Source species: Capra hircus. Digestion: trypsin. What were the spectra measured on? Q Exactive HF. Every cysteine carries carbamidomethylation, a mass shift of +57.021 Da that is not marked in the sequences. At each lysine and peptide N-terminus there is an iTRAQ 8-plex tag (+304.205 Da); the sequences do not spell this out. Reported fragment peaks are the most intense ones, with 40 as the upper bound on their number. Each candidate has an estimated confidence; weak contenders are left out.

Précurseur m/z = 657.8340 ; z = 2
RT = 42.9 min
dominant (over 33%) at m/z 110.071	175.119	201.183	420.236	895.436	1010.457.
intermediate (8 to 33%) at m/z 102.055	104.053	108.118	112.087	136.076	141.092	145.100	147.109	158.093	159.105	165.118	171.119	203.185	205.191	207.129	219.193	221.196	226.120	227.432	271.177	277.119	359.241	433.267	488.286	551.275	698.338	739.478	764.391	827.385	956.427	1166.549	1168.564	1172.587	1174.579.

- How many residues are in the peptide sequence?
  A total of 8 residues.

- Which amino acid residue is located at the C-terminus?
  Arginine, symbol R.

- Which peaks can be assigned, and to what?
  y(1) = 175.12, y(3) = 359.24, y(4) = 488.29, y(6) = 764.39, y(7) = 895.44, b(1) = 420.24, b(2) = 551.28, b(3) = 698.34, b(4) = 827.39, b(5) = 956.43, y(1)-NH3 = 158.09, y(2)-NH3 = 271.18, int FE = 277.12, immonium E = 102.06, immonium M = 104.05, immonium R-NH3 = 112.09

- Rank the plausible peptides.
    DMFEEALR: secure

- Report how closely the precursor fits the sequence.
  m/z (calc) = 657.8369; error = -4.4 ppm.